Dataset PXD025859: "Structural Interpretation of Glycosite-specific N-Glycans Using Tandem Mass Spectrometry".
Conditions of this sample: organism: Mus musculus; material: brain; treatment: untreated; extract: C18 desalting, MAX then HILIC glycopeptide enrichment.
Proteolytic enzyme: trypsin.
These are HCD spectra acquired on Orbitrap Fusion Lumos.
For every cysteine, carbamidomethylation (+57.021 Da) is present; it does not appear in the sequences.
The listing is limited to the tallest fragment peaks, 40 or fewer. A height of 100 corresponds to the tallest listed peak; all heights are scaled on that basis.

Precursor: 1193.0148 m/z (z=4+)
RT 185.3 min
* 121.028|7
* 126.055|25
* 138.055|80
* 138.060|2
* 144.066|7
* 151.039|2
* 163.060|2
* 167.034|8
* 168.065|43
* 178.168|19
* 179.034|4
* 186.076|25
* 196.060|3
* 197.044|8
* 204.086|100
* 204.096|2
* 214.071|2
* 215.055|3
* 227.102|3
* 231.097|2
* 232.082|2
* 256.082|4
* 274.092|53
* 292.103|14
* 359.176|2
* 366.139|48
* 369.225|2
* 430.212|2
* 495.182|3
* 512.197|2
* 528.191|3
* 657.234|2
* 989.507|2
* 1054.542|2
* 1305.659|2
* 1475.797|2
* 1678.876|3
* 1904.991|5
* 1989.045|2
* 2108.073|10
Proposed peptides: {"LMNAPLYLAEWQNITK plus an N-glycan near 2864 Da; its composition is open": "90%"}
Observed mass: 4768.030 Da
Annotation: oxonium HexNAc fragment at 138.055 | oxonium HexNAc fragment at 144.066 | oxonium HexNAc-2H2O at 168.065 | oxonium HexNAc-H2O at 186.076 | oxonium HexNAc at 204.086 | b3 at 359.176 | oxonium HexHexNAc at 366.139 | b4 at 430.212 | oxonium HexHexNAcFuc at 512.197 | oxonium Hex2HexNAc at 528.191 | y8 at 989.507 | Y1^2+ at 1054.542 | y12 at 1475.797 | Y0 at 1904.991 | Y1 at 2108.073